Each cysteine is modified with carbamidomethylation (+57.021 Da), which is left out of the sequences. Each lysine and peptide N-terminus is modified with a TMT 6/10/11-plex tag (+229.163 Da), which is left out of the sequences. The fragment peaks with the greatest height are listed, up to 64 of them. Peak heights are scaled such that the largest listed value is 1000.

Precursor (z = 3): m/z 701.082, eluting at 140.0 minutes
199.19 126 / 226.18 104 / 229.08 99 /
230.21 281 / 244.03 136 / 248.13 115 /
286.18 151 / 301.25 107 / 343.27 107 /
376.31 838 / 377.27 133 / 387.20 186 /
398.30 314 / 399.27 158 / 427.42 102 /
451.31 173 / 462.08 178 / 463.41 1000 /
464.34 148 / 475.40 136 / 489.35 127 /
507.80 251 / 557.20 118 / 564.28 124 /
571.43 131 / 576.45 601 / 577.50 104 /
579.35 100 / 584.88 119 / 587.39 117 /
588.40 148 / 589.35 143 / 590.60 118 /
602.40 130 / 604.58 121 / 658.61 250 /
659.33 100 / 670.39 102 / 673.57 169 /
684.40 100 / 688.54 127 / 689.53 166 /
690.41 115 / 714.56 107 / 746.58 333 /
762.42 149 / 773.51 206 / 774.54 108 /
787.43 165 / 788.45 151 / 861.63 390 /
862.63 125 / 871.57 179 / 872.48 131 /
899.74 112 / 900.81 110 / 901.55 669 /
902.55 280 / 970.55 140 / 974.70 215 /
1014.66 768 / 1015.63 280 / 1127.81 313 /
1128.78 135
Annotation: 376.31 y1 | 377.27 y1 13C | 398.30 b2 | 463.41 y2 | 464.34 y2 13C | 507.80 b7^2 | 576.45 y3 | 577.50 y3 13C | 658.61 b4 | 689.53 y4 | 746.58 y5 | 773.51 b5 | 774.54 b5 13C | 861.63 y6 | 862.63 y6 13C | 901.55 b6 | 902.55 b6 13C | 974.70 y7 | 1014.66 b7 | 1015.63 b7 13C | 1127.81 b8 | 1128.78 b8 13C
Proposed peptide: PAPYDQLIIDGLLSK (0.99)
Modifications: only the fixed ones
Elemental formula: C92[13C]8H163N19[15N]2O27
Monoisotopic mass: 2100.2236 Da
Source protein: E3 SUMO-protein ligase PIAS4 (PIAS4, Q8N2W9)

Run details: Sample species: Homo sapiens. Protein digestion was performed with trypsin. The fragmentation method was HCD, and the measurements were made on Orbitrap Fusion. The fragment scans are low resolution (about ±0.5 m/z).